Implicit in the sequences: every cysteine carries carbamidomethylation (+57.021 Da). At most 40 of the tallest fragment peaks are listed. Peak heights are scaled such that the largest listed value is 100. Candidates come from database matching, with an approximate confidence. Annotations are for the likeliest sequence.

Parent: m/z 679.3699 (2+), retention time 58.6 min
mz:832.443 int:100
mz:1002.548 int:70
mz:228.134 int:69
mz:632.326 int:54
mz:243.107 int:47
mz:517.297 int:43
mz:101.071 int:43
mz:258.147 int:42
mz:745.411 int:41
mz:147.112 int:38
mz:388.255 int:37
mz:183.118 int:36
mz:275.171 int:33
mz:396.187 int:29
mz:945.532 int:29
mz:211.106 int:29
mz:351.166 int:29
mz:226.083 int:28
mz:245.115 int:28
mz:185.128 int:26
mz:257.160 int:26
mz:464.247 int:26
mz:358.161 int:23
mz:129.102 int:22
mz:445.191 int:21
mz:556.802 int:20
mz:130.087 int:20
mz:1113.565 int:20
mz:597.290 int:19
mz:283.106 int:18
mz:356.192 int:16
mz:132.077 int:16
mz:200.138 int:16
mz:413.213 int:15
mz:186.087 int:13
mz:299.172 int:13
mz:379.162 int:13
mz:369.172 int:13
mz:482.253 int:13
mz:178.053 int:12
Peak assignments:
y1 +K 147.112
y2 +Q 275.171
y3 +L 388.255
y4 +E 517.297
y5 +D 632.326
y6 +L 745.411
y7 +S 832.443
y8 +L 945.532
y9 +G 1002.548
b2 +IN 228.134
b3 +Q 356.192
b4 +G 413.213
y1-H2O 129.102
y1-NH3 130.087
y2-H2O 257.160
y2-NH3 258.147
y10-NH3 1113.565
y10-H2O^2 556.802
b2-NH3 211.106
b4-NH3 396.187
a2 200.138
internal-QG 186.087
internal-NQ 243.107
internal-QGL 299.172
internal-LDE 358.161
internal-SLDE 445.191
Imm-Q 101.071
Putative peptide: INQGLSLDELQK [99%]
Modified residues: none; Calculated monoisotopic mass: 1356.7249 Da; Matched intensity: 77%; Protein: Cytoskeleton protein RodZ (rodZ, Q8DMX7); Taxon: Streptococcus pneumoniae; Observed mass: 1356.725 Da; Order not fixed by the main ion series: I1-N2

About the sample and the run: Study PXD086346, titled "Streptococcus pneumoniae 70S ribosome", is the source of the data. The sample under study is from Streptococcus pneumoniae TIGR4. Conditions of this sample: strain: TIGR4; material: purified 70S ribosome; extract: in-gel trypsin digest, three gel slices. Enzymatic digestion was performed using trypsin. MS instrument: Q Exactive HF.